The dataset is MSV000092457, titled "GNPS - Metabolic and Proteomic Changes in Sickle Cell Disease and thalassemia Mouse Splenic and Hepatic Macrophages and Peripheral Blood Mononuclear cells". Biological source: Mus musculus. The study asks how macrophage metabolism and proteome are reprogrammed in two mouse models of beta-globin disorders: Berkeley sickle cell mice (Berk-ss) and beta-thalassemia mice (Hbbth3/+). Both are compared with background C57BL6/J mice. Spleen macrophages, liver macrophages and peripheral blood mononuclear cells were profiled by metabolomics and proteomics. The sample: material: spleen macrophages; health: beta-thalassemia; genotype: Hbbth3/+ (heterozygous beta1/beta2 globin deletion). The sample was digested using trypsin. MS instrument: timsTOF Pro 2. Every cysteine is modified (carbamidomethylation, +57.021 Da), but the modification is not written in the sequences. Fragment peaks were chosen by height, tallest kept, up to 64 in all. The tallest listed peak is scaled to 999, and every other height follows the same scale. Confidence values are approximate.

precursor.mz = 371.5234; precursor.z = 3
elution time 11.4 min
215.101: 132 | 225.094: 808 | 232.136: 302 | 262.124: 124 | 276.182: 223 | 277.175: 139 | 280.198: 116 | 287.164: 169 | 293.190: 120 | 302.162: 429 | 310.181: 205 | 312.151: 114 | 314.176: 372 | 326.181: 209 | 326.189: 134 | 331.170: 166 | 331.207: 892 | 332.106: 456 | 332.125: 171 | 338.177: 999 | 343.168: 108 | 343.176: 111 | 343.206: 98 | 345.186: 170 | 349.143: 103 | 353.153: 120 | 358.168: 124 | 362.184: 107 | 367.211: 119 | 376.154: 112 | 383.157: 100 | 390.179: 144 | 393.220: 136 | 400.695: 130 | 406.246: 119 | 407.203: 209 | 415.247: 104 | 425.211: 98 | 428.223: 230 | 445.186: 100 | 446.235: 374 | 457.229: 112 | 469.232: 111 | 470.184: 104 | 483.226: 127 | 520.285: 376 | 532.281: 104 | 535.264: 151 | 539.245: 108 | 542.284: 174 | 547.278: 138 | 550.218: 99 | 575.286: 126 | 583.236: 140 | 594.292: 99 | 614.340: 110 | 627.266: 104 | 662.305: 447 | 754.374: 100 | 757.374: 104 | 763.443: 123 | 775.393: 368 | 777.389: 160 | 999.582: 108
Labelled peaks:
232.136	y2
310.181	a3
314.176	y3-NH3
331.207	y3
332.106	internal SED
338.177	b3
425.211	internal SHIS
428.223	y4-H2O
446.235	y4
520.285	b5-H2O
575.286	y5
662.305	y6
757.374	y7-H2O
775.393	y7
Matches:
1. LSHISEDVGR [99%]
Modifications: none
Molecular formula: C46H77N15O17
Mass error: -12.4 ppm
Backbone bonds with an ion: 6 of 9
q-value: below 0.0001
Precursor neutral mass: 1111.548 Da
Stretches of unproven order: L1-H3, G9-R10